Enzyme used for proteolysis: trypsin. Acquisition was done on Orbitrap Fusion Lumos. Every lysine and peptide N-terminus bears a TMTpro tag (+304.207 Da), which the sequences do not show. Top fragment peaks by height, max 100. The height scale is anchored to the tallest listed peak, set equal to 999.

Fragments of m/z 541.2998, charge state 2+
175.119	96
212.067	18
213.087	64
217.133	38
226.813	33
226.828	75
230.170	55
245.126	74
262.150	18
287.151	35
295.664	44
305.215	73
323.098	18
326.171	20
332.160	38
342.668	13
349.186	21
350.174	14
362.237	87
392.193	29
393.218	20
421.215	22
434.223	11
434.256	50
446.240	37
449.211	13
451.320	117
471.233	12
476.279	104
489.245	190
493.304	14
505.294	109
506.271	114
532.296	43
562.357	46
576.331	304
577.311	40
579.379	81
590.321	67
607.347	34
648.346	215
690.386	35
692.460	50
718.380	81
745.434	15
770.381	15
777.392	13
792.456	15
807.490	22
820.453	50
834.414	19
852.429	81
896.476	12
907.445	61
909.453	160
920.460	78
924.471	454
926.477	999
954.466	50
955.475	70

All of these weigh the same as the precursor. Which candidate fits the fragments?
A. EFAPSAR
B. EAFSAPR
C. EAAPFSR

It's C: EAAPFSR. The b and y ions that match come to 3 for A, 5 for B and 9 for C.

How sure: 0.98
Peak identities: 175.119 is y1 | 245.126 is y2-17 | 262.150 is y2 | 305.215 is whole tag | 332.160 is int(PFS) | 392.193 is y3-17 | 434.256 is b1 | 489.245 is y4-17 | 505.294 is b2 | 506.271 is y4 | 532.296 is precursor-18^2+ | 576.331 is b3 | 577.311 is y5 | 648.346 is y6 | 792.456 is a5 | 820.453 is b5
Likely also present: GNNQPDIQK (3+, m/z 541.31): 451.320 is y1 | 476.279 is b2 | 579.379 is y2 | 590.321 is b3 | 692.460 is y3 | 718.380 is b4 | 807.490 is y4